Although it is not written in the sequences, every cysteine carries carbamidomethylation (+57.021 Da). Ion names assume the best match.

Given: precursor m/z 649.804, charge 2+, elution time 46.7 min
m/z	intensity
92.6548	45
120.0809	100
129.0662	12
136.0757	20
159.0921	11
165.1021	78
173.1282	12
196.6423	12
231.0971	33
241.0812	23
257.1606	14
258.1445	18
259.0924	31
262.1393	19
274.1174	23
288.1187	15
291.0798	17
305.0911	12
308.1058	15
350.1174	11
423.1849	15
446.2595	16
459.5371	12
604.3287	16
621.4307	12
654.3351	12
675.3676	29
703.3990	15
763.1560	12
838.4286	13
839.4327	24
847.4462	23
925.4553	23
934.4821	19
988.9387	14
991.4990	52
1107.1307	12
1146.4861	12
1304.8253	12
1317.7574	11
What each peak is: y2 +DK 262.1393 | y4 +LA 446.2595 | y6 +AS 604.3287 | y7 +V 703.3990 | y9 +GS 847.4462 | y10 +S 934.4821 | y11 +G 991.4990 | b2 +FC 308.1058 | int(SVA) 258.1445 | int(CGS) 305.0911 | Imm-F 120.0809
Top candidate: FCGSGSVASLADK (99%)
Modified residues: only the fixed ones; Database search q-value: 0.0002; Species: Sparus aurata; Measured neutral mass: 1297.593 Da; Residues the ladder does not order: F1-C2, G5-S6, A8-S9, L10-A11, D12-K13

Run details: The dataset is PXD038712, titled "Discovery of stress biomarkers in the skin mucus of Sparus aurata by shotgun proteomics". organism=Sparus aurata. Sample conditions: material: skin mucus; treatment: hypoxia. Digestion protease: trypsin. The instrument was Q Exactive.